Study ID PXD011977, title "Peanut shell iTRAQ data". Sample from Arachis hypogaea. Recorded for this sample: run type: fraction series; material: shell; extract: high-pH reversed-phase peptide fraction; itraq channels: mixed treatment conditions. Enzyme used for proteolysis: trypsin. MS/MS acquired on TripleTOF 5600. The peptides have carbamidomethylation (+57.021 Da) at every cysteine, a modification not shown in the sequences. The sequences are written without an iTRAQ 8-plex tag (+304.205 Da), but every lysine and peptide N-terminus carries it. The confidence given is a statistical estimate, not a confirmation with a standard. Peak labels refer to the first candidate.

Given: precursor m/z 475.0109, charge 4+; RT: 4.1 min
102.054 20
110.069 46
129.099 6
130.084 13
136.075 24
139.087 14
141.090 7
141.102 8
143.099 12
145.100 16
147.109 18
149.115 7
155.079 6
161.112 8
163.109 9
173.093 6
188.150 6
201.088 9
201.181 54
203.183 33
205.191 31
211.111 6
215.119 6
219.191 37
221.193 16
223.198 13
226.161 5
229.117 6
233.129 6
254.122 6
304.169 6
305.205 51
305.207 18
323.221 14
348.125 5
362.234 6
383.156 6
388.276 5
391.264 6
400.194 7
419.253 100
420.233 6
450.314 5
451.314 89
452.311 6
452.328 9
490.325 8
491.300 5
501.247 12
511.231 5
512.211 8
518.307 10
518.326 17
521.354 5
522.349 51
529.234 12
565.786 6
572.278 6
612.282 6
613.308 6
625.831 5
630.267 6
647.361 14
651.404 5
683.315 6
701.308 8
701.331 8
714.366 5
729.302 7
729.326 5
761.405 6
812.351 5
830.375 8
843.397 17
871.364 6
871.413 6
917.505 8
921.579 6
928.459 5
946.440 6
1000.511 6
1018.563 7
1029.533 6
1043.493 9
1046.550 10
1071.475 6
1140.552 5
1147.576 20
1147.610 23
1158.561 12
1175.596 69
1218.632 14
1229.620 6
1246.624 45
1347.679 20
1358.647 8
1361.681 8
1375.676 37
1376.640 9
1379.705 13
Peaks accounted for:
y1 451.314
y1++ 226.161
y2 522.349
y3 651.404
y8++ 625.831
y9 1379.705
b1 419.253
b2 518.326
b3 647.361
b4 761.405
b5 917.505
b6 1046.550
b7 1175.596
b8 1246.624
b9 1375.676
y9-H2O 1361.681
b6-NH3 1029.533
b7-NH3 1158.561
b8-NH3 1229.620
b9-NH3 1358.647
a1 391.264
a2 490.325
a8 1218.632
a9 1347.679
internal ENR 400.194
internal ENRE 529.234
imm. E 102.054
Likeliest peptide: NVENREEAEAK
Reliability: 99%
Also possible: nothing close
Mass error: -0.9 ppm | Backbone bonds with an ion: 10 of 10 | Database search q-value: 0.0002